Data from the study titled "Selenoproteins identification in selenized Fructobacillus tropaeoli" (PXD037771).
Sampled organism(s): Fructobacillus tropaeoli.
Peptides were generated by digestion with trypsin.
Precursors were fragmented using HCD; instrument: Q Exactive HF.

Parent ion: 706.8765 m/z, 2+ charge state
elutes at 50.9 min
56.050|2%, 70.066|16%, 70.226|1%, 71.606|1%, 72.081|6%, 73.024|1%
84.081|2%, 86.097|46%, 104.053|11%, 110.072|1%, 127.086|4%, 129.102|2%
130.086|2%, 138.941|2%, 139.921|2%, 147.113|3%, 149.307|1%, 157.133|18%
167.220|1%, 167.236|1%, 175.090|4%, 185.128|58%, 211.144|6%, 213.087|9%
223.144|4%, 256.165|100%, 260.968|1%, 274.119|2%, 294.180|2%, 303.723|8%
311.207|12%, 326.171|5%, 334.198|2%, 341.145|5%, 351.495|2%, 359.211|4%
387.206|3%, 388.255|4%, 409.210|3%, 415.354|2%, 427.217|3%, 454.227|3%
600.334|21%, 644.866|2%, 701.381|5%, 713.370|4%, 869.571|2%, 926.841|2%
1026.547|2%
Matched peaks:
147.113 y1
388.255 y3
600.334 y5
701.381 y6
1026.547 y9
185.128 b2
256.165 b3
387.206 b4
129.102 y1-H2O
130.086 y1-NH3
157.133 a2
359.211 a4
213.087 int PD
274.119 int AAM
326.171 int PDL
341.145 int PDQ
427.217 int PDLT
454.227 int PDQI
70.066 imm P
84.081 imm K-NH3
86.097 imm L/I
104.053 imm M
First choice: IAAMPDLTPDQIK
Confidence: very high, 99%
Monoisotopic mass: 1411.7381 Da; Explained intensity: 80%; Bonds covered: 7 of 12; Protein match: Exopolysaccharide export protein/domain GumC/Wzc1 (GumC) (R53137_KAKDMLNK_00104, A0ABN9YNG7); Protein positions: 4052-4064; Species: Fructobacillus tropaeoli; Observed mass: 1411.738 Da